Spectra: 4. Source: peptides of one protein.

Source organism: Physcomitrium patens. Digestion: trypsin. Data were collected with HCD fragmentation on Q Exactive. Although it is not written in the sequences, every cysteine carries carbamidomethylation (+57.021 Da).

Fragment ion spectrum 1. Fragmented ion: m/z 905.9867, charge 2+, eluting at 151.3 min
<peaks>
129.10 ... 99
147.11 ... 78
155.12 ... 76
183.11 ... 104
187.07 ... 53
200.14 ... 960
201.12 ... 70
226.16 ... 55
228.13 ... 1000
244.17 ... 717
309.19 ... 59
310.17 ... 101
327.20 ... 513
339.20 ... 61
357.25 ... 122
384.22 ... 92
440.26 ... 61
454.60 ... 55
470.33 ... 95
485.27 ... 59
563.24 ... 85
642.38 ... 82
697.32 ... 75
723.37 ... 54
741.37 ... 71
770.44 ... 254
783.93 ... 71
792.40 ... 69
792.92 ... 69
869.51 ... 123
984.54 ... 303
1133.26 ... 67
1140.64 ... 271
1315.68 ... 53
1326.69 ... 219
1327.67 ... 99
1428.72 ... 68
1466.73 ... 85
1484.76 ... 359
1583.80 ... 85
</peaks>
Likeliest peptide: NLVGTGEGVDVGAGDLLPK, probability 99%
Peak identities:
y1-18 129.10
y1 147.11
int GE 187.07
a2 200.14
y2-18 226.16
b2 228.13
y2 244.17
b3-18 309.19
b3-17 310.17
b3 327.20
y3 357.25
b4 384.22
y4 470.33
b5 485.27
y6 642.38
y8 770.44
y9 869.51
y10 984.54
y12 1140.64
y14 1326.69
y16 1484.76

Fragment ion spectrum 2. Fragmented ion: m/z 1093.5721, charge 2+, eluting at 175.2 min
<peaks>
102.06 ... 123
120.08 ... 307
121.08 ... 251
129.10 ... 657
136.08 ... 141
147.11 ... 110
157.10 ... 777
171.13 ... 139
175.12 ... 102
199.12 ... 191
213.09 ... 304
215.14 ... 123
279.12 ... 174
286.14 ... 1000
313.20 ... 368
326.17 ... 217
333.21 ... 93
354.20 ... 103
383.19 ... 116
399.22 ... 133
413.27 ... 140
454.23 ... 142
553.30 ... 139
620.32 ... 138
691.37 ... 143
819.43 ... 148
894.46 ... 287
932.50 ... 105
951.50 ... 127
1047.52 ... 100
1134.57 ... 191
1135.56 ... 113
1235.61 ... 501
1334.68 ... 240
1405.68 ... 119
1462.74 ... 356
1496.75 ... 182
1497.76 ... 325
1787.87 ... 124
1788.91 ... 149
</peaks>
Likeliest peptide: GVELPDLGAVTSDIQASAESVK, probability 90%
Peak identities:
imm E 102.06
a2 129.10
y1 147.11
b2 157.10
int PD 213.09
b3 286.14
int LPD 326.17
y3 333.21
int PDLG 383.19
b4 399.22
int PDLGA 454.23
int PDLGAV 553.30
y6 620.32
y18^2 894.46
y9 932.50
y10 1047.52
y12 1235.61
y13 1334.68
y15 1462.74

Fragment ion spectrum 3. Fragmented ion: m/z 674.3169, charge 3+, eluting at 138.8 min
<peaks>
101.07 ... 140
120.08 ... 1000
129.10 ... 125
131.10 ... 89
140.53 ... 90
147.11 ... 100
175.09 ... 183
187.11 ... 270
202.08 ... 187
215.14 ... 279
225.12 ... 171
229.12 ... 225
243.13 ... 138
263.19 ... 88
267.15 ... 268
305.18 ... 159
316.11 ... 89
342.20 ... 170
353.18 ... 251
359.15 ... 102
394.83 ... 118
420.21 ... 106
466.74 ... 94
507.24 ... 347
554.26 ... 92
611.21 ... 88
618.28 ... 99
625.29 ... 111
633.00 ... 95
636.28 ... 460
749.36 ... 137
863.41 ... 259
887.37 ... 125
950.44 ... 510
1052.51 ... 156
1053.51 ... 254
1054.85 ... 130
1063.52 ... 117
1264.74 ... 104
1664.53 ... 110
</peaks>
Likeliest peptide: ELQSNADEAISNLESDASK, probability 99%
Peak identities:
imm Q 101.07
y1-18 129.10
y1 147.11
int SN 202.08
a2 215.14
b2-18 225.12
b2 243.13
y3 305.18
int ADE 316.11
b3-18 353.18
y4 420.21
y5 507.24
b5-18 554.26
y6-18 618.28
b6-18 625.29
y6 636.28
y7 749.36
y8 863.41
b8 887.37
y9 950.44
y10 1063.52

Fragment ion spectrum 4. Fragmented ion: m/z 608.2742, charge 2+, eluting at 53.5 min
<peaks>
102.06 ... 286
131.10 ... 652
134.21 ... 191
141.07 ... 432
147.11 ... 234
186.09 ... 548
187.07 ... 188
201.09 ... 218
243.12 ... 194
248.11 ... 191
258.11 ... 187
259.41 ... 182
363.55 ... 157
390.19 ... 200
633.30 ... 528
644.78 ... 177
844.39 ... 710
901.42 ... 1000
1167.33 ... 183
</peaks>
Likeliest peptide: GGAEGPNGWNEK, probability 99%
Peak identities:
imm E 102.06
y1 147.11
b3 186.09
int EG 187.07
int AE 201.09
int GAE 258.11
y3 390.19
y5 633.30
y7 844.39
y8 901.42

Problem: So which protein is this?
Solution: Rhodanese domain-containing protein (LOC112287651, A9SUK7).

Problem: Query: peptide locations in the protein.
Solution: GGAEGPNGWNEK (251-262), NLVGTGEGVDVGAGDLLPK (282-300), GVELPDLGAVTSDIQASAESVK (423-444), ELQSNADEAISNLESDASK (453-471).

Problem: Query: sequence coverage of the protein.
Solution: The sequence coverage is 72 of 567 residues, equal to 13%.